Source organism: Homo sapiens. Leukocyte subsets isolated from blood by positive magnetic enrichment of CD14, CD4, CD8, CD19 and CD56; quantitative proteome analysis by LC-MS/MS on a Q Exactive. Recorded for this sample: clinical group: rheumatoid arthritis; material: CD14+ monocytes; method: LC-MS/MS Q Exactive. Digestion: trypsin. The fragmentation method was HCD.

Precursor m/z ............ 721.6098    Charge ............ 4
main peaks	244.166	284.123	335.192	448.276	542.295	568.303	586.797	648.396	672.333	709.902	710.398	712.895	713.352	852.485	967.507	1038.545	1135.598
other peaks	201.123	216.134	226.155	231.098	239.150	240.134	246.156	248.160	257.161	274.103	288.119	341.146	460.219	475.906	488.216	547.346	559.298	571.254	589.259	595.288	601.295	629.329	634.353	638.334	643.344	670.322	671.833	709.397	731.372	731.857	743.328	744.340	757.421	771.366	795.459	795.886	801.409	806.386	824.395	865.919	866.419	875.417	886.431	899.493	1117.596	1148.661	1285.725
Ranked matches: {"KQGEVSKAASADSTTEGTPADGFTVLSTK": "confident"}
Modifications: none
Elemental formula: C121H199N33O48
Monoisotopic mass: 2882.4145 Da
Measured neutral mass: 2882.410 Da
Stretches of unproven order: K1-Q2, G3-V5, S10-D12, S13-T15, T28-K29
Peaks accounted for: y2 +TK 248.160, y3 +S 335.192, y4 +L 448.276, y5 +V 547.346, y6 +T 648.396, y7 +F 795.459, y8 +G 852.485, y9 +D 967.507, y10 +A 1038.545, y11 +P 1135.598, y11++ 568.303, b2 +KQ 257.161, b5 +GEV 542.295, b6 +S 629.329, b7 +K 757.421, b9 +AA 899.493, b12++ +SAD 586.797, b15++ +STT 731.372, b16++ +E 795.886, b17++ +G 824.395, y11-H2O 1117.596, y11-H2O++ 559.298, y13-H2O++ 638.334, b2-H2O 239.150, b2-NH3 240.134, b14-H2O++ 671.833, b14-NH3++ 672.333, b18-H2O++ 865.919, int. TV 201.123, int. SK 216.134, int. TE 231.098, int. SAD 274.103, int. PAD 284.123, int. TEG 288.119, int. PADG 341.146, int. PADGF 488.216, int. PADGFT 589.259